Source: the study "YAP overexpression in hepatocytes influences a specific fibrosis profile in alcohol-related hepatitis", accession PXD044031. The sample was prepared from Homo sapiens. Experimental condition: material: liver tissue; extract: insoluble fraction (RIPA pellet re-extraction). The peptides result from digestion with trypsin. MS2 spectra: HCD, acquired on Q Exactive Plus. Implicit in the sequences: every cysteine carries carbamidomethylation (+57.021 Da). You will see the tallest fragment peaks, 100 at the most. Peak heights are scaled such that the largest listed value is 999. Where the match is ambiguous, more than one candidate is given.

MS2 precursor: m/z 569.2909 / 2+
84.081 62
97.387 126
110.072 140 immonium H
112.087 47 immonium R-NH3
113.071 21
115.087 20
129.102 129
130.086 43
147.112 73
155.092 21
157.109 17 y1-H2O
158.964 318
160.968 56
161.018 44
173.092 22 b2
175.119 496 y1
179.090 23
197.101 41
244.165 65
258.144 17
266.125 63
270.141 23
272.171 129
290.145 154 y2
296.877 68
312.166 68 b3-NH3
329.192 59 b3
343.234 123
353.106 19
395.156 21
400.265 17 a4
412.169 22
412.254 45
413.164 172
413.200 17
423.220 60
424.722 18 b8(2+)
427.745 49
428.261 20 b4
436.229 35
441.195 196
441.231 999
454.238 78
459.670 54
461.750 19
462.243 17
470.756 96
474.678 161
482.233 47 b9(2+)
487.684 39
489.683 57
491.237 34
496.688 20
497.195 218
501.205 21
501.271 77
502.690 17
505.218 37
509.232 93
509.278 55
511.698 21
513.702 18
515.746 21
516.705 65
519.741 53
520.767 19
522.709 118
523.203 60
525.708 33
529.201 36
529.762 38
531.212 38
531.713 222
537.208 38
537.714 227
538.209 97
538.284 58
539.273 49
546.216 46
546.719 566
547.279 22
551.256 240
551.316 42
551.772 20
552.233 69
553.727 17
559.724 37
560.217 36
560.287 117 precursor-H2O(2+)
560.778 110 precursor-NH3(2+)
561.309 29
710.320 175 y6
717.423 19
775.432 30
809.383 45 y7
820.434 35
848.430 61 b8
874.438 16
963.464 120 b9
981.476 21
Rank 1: ATRVPGHEDR [high, 95%]
Calculated monoisotopic mass: 1136.5687 Da
Error: -1.2 ppm
Matched intensity: 21%
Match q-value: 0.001
Protein's organism: Homo sapiens
Precursor neutral mass: 1136.567 Da
Order taken from the database: A1-T2, P5-E8